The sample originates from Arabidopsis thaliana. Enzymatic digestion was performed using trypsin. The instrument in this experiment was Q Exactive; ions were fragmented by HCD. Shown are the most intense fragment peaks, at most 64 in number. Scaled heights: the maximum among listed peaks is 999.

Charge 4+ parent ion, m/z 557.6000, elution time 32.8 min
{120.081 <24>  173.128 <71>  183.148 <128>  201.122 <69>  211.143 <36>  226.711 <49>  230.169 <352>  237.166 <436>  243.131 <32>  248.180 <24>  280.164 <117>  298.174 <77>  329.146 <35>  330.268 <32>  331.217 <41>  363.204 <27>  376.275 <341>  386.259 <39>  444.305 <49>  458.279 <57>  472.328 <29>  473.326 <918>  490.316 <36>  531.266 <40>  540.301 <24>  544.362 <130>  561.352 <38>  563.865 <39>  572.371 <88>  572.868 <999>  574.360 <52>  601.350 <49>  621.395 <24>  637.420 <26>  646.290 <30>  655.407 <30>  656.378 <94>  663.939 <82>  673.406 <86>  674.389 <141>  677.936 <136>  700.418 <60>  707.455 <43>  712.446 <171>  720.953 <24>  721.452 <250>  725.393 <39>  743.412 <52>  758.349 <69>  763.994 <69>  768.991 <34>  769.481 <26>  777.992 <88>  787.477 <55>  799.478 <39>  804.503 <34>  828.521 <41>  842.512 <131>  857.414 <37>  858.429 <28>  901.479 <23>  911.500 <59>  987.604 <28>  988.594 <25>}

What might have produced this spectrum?
(+229.16)-TLETIK(+229.16)PISLEAPK(+229.16) (0.99)

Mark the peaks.
572.868 -> b_6^2, 473.326 -> y_2, 237.166 -> y_2^2, 230.169 -> whole tag, 376.275 -> y_1, 721.452 -> b_9^2, 712.446 -> b_9-H2O^2, 674.389 -> b_4, 677.936 -> b_8^2, 842.512 -> b_11^2, 544.362 -> y_3, 183.148 -> PI-CO internal, 280.164 -> PIS-H2O internal, 656.378 -> b_4-H2O, 777.992 -> b_10^2, 673.406 -> y_4, 298.174 -> PIS internal, 173.128 -> IS-CO internal, 201.122 -> IS internal, 787.477 -> b_5, 444.305 -> b_2, 331.217 -> b_1, 563.865 -> b_6-H2O^2, 211.143 -> PI internal, 768.991 -> b_10-H2O^2, 243.131 -> LE internal, 769.481 -> b_10-H2O^2+i, 621.395 -> b_7^2, 720.953 -> y_9^2, 540.301 -> PISLE internal

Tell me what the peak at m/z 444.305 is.
m/z 444.305, ion b_2, the first 2 residues (TL), charge 1+.

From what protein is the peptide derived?
ubiquitinyl hydrolase 1 (AT9943_LOCUS350, A0A7G2DRW9), residues 1081 to 1094; the same sequence is also encoded elsewhere (other genes: 2).

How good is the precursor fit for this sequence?
Using the theoretical m/z of 557.6025, one obtains an error of -4.4 ppm.

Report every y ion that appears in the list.
y1, y2, y3, y4 and y9.